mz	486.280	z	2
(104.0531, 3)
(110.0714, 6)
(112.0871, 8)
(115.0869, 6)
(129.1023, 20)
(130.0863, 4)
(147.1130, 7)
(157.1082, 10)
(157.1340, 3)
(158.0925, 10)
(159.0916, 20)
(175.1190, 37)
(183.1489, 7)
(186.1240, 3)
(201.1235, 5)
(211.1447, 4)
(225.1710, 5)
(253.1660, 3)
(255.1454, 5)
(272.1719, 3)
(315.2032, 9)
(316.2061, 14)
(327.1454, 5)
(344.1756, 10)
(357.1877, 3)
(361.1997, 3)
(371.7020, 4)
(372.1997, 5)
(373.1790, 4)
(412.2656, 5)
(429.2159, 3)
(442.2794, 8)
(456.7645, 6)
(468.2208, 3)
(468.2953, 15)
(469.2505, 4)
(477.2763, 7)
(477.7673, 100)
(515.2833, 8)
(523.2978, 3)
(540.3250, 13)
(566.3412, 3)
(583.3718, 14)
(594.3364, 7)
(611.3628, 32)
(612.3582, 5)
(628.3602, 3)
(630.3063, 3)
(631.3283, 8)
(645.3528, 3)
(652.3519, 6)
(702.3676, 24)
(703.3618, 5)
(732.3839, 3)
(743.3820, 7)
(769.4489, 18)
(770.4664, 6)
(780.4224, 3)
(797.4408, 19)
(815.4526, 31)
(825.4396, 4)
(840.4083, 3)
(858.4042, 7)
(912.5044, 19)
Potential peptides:
1. RLAAQAWR, 99%
PTMs: none
Calculated mass: 970.5461 Da
Measured neutral mass: 970.545 Da
Cleavage: one end was not made by the enzyme
Annotation: y1 175.1190; y2 361.1997; y5 631.3283; y6 702.3676; y7 815.4526; b4 412.2656; b5 540.3250; b6 611.3628; b7 797.4408; y1-H2O 157.1082; y1-NH3 158.0925; y2-NH3 344.1756; b2-NH3 253.1660; b5-NH3 523.2978; b6-NH3 594.3364; b7-NH3 780.4224; a7 769.4489; precursor-H2O++ 477.2763; precursor-NH3++ 477.7673; imm. R-NH3 112.0871; imm. W 159.0916

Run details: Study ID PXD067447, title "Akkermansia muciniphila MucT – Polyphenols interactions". The sample analysed here came from Akkermansia muciniphila ATCC BAA-835. Sample conditions: strain: MucT (ATCC BAA-835); material: cells; medium: basal medium; treatment: vehicle control; time: 12 h. The protease here was trypsin. These are HCD spectra acquired on Orbitrap Exploris 480.